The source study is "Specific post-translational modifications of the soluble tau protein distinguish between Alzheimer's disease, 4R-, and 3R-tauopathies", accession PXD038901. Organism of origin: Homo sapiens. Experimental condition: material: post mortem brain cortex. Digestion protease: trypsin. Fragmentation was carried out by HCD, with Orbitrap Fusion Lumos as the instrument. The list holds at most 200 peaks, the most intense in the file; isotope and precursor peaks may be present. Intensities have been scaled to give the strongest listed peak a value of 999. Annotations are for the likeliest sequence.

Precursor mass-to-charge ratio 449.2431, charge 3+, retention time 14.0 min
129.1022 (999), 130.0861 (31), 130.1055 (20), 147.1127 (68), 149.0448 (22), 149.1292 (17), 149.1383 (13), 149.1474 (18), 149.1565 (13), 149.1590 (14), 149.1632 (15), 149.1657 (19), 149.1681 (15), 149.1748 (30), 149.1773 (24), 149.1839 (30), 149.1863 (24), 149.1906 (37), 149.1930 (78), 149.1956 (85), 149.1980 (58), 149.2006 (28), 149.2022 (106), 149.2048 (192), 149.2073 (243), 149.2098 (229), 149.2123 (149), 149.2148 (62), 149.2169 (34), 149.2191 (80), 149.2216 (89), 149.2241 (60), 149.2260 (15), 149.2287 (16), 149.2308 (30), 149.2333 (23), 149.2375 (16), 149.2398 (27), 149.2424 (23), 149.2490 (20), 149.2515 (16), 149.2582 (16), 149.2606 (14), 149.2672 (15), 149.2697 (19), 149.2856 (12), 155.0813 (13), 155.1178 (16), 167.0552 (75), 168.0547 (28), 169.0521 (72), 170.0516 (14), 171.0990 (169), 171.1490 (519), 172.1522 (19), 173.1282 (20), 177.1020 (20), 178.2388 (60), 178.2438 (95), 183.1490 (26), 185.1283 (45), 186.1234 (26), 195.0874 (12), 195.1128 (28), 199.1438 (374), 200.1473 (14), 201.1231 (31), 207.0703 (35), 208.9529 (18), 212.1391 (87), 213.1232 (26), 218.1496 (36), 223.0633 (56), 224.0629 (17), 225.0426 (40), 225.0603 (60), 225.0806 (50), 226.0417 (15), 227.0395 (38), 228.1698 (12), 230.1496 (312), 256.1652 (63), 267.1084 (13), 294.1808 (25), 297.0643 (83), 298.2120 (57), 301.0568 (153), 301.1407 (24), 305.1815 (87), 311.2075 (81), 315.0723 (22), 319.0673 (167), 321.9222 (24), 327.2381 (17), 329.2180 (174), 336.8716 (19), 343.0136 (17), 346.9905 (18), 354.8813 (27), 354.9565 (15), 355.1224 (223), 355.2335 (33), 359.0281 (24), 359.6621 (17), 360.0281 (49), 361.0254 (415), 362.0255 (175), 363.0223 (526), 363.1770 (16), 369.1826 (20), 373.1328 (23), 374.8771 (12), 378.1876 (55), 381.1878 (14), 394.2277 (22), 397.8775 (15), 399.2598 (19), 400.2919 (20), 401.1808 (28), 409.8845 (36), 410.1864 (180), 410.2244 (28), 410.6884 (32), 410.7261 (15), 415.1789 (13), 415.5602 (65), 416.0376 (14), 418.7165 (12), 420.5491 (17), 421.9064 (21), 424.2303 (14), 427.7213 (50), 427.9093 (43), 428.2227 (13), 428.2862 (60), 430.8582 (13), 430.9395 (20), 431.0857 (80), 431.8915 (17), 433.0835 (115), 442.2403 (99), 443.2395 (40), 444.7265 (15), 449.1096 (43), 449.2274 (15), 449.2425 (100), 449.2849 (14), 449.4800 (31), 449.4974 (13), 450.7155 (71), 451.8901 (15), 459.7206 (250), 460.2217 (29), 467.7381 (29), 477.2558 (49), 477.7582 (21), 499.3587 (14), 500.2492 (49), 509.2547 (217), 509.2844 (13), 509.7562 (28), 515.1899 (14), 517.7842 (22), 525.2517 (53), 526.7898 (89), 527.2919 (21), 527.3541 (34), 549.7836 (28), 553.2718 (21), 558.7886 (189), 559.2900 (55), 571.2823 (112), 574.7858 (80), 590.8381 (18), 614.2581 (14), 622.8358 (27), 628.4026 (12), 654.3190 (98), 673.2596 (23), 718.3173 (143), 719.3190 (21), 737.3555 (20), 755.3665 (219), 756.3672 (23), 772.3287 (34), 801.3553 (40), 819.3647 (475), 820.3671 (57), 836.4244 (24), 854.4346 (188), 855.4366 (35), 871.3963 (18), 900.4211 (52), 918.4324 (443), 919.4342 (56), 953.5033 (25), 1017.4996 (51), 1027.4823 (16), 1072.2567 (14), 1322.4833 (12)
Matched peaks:
129.10 → y1-H2O
130.09 → y1-NH3
130.11 → y1-H2O isotope
147.11 → y1
201.12 → y2-NH3
212.14 → b2-H2O
213.12 → b2-NH3
218.15 → y2
230.15 → b2
298.21 → int(VVV)
305.18 → y3
311.21 → b3-H2O
327.24 → int(KVV)
329.22 → b3
359.66 → y6 2+
378.19 → y7-CH4SO 2+
399.26 → int(VVVT)
400.29 → a4
401.18 → y7-H2O 2+
410.19 → y7 2+
410.69 → y7 2+ isotope
415.56 → y11 3+
424.23 → y4-H2O
427.72 → y8-CH4SO 2+
427.91 → p-CH4SO 3+
428.22 → y8-CH4SO 2+ isotope
428.29 → b4
442.24 → y4
443.24 → y4 isotope
449.24 → p 3+
459.72 → y8 2+
460.22 → y8 2+ isotope
477.26 → y9-CH4SO 2+
477.76 → y9-CH4SO 2+ isotope
499.36 → a5
500.25 → y9-H2O 2+
509.25 → y9 2+
509.76 → y9 2+ isotope
515.19 → int(TM[Oxidation]EH)
526.79 → y10-CH4SO 2+
527.29 → y10-CH4SO 2+ isotope
527.35 → b5
549.78 → y10-H2O 2+
553.27 → y5-H2O
558.79 → y10 2+
559.29 → y10 2+ isotope
571.28 → y5
590.84 → y11-CH4SO 2+
622.84 → y11 2+
628.40 → b6
654.32 → y6-CH4SO
718.32 → y6
719.32 → y6 isotope
755.37 → y7-CH4SO
756.37 → y7-CH4SO isotope
801.36 → y7-H2O
819.36 → y7
820.37 → y7 isotope
854.43 → y8-CH4SO
855.44 → y8-CH4SO isotope
900.42 → y8-H2O
918.43 → y8
919.43 → y8 isotope
953.50 → y9-CH4SO
1017.50 → y9
Candidate: TKVVVTM[Oxidation]EHSAK
Confidence: confident
Modified residues: oxidation on M7; Monoisotopic mass: 1344.7071 Da; Error: +0.2 ppm; Share of listed intensity explained: 46%; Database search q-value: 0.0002; Protein: Succinyl-CoA:3-ketoacid coenzyme A transferase 1, mitochondrial (OXCT1, P55809); Order not shown by the fragments: none